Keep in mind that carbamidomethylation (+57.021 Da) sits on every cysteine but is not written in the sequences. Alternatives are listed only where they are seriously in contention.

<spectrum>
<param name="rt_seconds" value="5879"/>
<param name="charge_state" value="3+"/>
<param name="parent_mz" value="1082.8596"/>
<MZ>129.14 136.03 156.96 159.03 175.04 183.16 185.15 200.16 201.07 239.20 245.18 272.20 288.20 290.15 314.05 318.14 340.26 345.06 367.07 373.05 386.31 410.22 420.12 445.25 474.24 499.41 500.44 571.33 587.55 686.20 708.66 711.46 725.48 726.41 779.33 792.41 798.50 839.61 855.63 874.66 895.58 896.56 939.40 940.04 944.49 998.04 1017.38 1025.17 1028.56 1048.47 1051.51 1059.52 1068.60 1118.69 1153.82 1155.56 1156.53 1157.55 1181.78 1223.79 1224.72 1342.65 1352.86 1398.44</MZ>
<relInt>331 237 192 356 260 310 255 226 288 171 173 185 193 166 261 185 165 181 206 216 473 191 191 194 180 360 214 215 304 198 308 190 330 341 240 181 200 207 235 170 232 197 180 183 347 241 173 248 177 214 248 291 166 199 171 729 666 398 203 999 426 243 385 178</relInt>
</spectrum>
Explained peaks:
imm. Y: 136.03
imm. W: 159.03
y(1): 175.04
b(2): 185.15
y(3)-NH3: 272.20
b(3): 314.05
y(4): 386.31
y(5): 499.41
b(6): 571.33
y(7): 725.48
b(16)(2+): 874.66
y(9): 895.58
b(18)-H2O(2+): 944.49
b(29)(3+): 1025.17
y(11): 1155.56
y(11) 13C: 1156.53
Leading candidate: LAEAADWEKFYGSAHAGTWPYGLPELPGGR
Confidence: good
Calculated mass: 3245.5570 Da; Mass error: -0.0 ppm; Matched intensity: 31%; Cleavages seen: 10 of 29; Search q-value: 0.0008; Protein's organism: Mycolicibacterium smegmatis

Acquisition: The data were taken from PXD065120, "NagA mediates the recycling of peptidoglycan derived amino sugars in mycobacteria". The material is from Mycolicibacterium smegmatis. The protein sample was treated with trypsin for digestion. Data acquired on Orbitrap Fusion. Low-resolution MS/MS; allow 0.5 m/z on fragment masses.